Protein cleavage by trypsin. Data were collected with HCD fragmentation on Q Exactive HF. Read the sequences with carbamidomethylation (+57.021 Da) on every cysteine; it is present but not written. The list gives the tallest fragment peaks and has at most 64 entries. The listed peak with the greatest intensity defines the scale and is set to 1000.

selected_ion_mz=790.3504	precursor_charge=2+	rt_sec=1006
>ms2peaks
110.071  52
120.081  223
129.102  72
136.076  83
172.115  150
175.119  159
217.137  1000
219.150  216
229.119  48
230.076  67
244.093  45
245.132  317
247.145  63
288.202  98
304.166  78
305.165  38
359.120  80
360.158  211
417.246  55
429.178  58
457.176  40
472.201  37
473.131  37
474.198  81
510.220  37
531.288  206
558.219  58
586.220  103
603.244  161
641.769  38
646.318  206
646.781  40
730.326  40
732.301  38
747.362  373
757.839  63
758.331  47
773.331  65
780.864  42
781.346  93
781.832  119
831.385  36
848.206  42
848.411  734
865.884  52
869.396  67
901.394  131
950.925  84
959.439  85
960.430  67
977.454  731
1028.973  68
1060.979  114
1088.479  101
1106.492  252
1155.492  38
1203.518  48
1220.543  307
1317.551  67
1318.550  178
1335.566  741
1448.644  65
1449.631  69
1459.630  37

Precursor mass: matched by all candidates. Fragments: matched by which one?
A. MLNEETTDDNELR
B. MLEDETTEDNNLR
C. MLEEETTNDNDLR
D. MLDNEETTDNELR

The answer is MLDNEETTDNELR, option D. b and y ions matched in the spectrum: 8 for A, 5 for B, 5 for C and 16 for D.

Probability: 99%
Marked peaks: 175.119 y1, 217.137 a2, 229.119 int(LD), 230.076 int(DN), 244.093 int(NE), 245.132 b2, 288.202 y2, 359.120 int(DNE), 360.158 b3, 417.246 y3, 457.176 b4-NH3, 472.201 int(LDNE), 474.198 b4, 531.288 y4, 586.220 b5-NH3, 603.244 b5, 646.318 y5, 747.362 y6, 781.346 p-H2O++, 781.832 p-NH3++, 831.385 y7-NH3, 848.411 y7, 959.439 y8-H2O, 960.430 y8-NH3, 977.454 y8, 1088.479 y9-H2O, 1106.492 y9, 1203.518 y10-NH3, 1220.543 y10, 1317.551 y11-H2O, 1318.550 y11-NH3, 1335.566 y11, 1448.644 y12